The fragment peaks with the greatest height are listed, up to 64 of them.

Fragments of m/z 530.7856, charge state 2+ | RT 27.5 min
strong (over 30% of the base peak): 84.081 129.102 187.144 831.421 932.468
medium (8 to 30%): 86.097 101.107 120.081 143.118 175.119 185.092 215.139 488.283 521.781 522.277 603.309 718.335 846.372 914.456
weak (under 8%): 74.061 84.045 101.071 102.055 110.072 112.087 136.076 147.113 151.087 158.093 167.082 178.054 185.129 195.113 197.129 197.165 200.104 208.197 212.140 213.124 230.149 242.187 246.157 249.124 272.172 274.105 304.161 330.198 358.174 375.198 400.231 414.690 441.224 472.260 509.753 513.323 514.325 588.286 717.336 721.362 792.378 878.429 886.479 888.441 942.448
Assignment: KTLDDIAER (99%)
Modified residues: none; Calculated monoisotopic mass: 1059.5560 Da; Backbone bonds with an ion: 8 of 8; Protein: Phosphate ABC transporter ATPase (RAM_46180, A0A9R0P7E6); Residues: 119-127; Observed mass: 1059.557 Da; Stretches of unproven order: none
Peak identities:
* 84.08 = K-NH3 immonium
* 932.47 = y8
* 831.42 = y7
* 175.12 = y1
* 718.34 = y6
* 488.28 = y4
* 603.31 = y5
* 86.10 = L/I immonium
* 522.28 = p-NH3 2+
* 101.11 = a1
* 521.78 = p-H2O 2+
* 914.46 = y8-H2O
* 230.15 = b2
* 375.20 = y3
* 74.06 = T immonium
* 212.14 = b2-H2O
* 84.05 = E-H2O immonium
* 213.12 = b2-NH3
* 358.17 = y3-NH3
* 102.06 = E immonium
* 158.09 = y1-NH3
* 304.16 = y2
* 112.09 = R-NH3 immonium

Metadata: The sample material stems from Amycolatopsis mediterranei S699. Sample details: material: cells. Enzyme used for proteolysis: trypsin. The measurements were made on Q Exactive.